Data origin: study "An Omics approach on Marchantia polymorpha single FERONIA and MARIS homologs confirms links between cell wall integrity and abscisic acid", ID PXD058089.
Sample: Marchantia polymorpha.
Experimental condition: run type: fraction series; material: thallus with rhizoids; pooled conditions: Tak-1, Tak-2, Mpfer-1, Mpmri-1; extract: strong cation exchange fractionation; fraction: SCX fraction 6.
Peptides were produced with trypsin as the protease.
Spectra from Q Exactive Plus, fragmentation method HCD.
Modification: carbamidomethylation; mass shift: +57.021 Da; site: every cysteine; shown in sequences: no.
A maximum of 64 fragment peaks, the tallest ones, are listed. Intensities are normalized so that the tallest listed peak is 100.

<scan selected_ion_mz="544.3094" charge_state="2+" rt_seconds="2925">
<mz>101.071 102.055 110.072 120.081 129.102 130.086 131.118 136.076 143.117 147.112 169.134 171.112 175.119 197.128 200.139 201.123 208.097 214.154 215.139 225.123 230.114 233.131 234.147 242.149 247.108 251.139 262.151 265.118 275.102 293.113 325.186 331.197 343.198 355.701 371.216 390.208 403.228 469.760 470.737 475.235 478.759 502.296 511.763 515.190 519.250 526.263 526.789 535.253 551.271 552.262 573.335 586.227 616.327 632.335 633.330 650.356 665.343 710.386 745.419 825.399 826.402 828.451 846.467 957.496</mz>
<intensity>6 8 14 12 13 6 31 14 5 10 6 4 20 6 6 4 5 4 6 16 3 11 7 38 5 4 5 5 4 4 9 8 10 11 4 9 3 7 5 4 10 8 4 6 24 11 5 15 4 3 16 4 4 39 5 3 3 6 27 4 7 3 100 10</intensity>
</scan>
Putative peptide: LQTLLEQSR, 99%
PTMs: none; Molecular formula: C46H82N14O16; Calculated monoisotopic mass: 1086.6033 Da; Matched intensity: 52%; Measured neutral mass: 1086.604 Da
Ion assignments:
ion	m/z
y1	175.12
y2	262.15
y3	390.21
y4	519.25
y5	632.34
y6	745.42
y7	846.47
b2	242.15
b3	343.20
y7-H2O	828.45
y8-NH3	957.50
y8-H2O++	478.76
b2-NH3	225.12
b3-H2O	325.19
a2	214.15
internal TL-H2O	197.13
internal TL	215.14
internal QT	230.11
imm(Q)	101.07
imm(E)	102.06